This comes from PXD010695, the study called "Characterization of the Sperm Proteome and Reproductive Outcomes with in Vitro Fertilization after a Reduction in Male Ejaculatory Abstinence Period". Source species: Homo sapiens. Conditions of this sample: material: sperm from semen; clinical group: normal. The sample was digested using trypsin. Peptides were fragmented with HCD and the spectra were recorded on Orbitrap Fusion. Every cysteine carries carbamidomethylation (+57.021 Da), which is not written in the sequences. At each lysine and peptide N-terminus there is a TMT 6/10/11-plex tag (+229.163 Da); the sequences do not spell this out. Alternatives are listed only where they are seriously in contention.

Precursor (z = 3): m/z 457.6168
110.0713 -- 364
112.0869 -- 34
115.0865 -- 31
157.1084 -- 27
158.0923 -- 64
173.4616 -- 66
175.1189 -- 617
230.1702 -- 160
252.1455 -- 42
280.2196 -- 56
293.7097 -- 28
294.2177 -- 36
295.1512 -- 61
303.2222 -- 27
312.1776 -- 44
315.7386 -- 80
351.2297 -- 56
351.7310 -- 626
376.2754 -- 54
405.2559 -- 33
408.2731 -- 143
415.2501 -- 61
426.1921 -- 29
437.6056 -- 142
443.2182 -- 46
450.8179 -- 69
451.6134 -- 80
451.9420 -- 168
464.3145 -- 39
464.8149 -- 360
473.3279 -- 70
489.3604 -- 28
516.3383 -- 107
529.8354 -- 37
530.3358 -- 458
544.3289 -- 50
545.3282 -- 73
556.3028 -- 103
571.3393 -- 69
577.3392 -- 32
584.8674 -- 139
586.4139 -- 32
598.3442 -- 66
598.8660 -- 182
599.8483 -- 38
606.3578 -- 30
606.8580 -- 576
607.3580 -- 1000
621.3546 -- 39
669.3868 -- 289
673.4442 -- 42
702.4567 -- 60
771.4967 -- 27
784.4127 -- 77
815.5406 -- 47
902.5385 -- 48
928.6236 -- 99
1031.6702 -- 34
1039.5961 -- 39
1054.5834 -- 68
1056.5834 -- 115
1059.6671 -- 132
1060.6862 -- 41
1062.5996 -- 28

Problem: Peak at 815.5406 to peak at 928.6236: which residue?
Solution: It works out to 113.0830, which fits leucine or isoleucine (L/I) (residue mass 113.0841).

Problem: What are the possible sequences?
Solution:
1) KDILMHR (prob. 0.99)

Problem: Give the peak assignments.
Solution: immonium H (110.0713) | immonium R-NH3 (112.0869) | y1-H2O (157.1084) | y1-NH3 (158.0923) | y1 (175.1189) | tag ion (230.1702) | b1(2+) (294.2177) | y2-NH3 (295.1512) | y2 (312.1776) | b2(2+) (351.7310) | b3(2+) (408.2731) | y3-NH3 (426.1921) | y3 (443.2182) | precursor-H2O(3+) (451.6134) | precursor-NH3(3+) (451.9420) | b4(2+) (464.8149) | b5(2+) (530.3358) | y4 (556.3028) | b6(2+) (598.8660) | y5 (669.3868) | b2 (702.4567) | y6 (784.4127) | b3 (815.5406) | b4 (928.6236) | a5 (1031.6702) | b5 (1059.6671)

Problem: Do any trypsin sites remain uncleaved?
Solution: 1, C-terminal to K1.

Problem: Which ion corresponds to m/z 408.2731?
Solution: The peak at m/z 408.2731 is assigned to b3(2+), which represents the first 3 residues (KDI), charge 2+.